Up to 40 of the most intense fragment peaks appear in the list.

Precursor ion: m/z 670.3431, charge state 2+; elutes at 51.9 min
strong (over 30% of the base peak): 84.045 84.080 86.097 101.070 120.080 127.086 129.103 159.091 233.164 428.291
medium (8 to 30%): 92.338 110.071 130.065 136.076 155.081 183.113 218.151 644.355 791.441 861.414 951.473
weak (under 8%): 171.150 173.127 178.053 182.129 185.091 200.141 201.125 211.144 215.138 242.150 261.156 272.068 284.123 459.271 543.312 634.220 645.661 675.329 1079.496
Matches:
  FLQC(+57.02)FTDPLAK (confidence 99%)
Elemental formula: C62H94N14O17S
Monoisotopic mass: 1338.6642 Da
Error: +5.5 ppm
Explained intensity: 70%
Bond coverage: 7 of 10
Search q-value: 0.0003
Protein's organism: Mus musculus
Precursor neutral mass: 1338.672 Da
Order not fixed by the main ion series: F1-L2, P8-L9, A10-K11
Peak annotations: {"Imm-Q-NH3": 84.045, "Imm-K-NH3": 84.080, "Imm-L/I": 86.097, "Imm-Q": 101.070, "Imm-F": 120.080, "y1-H2O": 129.103, "y2-H2O": 200.141, "y2-NH3": 201.125, "int PL": 211.144, "y2": 218.151, "a2": 233.164, "int LQ": 242.150, "b2": 261.156, "y4": 428.291, "y5": 543.312, "y6": 644.355, "y7": 791.441, "y8": 951.473}

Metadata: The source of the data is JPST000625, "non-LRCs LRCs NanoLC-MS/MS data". Sampled organism(s): Mus musculus. Recorded for this sample: material: neural progenitor cells (CD133+CD24–), lateral ganglionic eminence; genotype: Tet-on H2B-GFP transgenic; treatment: doxycycline pulse at E9.5; time: embryonic day 17.5. enzyme=trypsin. Which instrument? Q Exactive.